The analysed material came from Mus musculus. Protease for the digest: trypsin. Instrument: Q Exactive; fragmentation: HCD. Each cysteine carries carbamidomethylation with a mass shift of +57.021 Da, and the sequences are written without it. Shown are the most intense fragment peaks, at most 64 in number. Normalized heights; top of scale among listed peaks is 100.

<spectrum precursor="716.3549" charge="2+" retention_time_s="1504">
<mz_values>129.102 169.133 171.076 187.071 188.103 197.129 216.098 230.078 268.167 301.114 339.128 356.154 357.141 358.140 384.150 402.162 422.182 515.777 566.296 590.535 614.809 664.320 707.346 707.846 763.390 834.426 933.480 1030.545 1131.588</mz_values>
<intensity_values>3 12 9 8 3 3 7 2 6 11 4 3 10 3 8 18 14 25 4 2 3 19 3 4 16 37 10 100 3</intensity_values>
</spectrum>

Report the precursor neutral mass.
Mass (neutral) 1430.695 Da, computed as (m/z − 1.00728) × 2.

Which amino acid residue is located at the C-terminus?
R (arginine).

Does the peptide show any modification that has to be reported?
Yes. Present: a diglycine remnant of ubiquitin on K9.

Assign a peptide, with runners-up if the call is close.
ADNTPVAVK[GG]SCR
Est. probability: 99%
Also possible: none

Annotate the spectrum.
y8 = 1030.545, y6 = 834.426, y8 2+ = 515.777, y4 = 664.320, b4 = 402.162, y5 = 763.390, y3 = 422.182, internal PV-CO = 169.133, b3 = 301.114, b2 = 187.071, b4-H2O = 384.150, internal NT = 216.098, internal PVA = 268.167, precursor-NH3 2+ = 707.846, y9 2+ = 566.296, internal NT-CO = 188.103, y9 = 1131.588, precursor-H2O 2+ = 707.346, y10-NH3 2+ = 614.809, internal PV = 197.129, internal DN = 230.078

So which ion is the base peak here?
mz=1030.545; ion=y8; description=the last 8 residues (PVAVKSCR), charge 1+

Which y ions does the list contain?
y3, y4, y5, y6, y8 and y9.

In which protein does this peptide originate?
Tyrosine-protein kinase Fes/Fps (Fes, P16879), residues 582 to 593.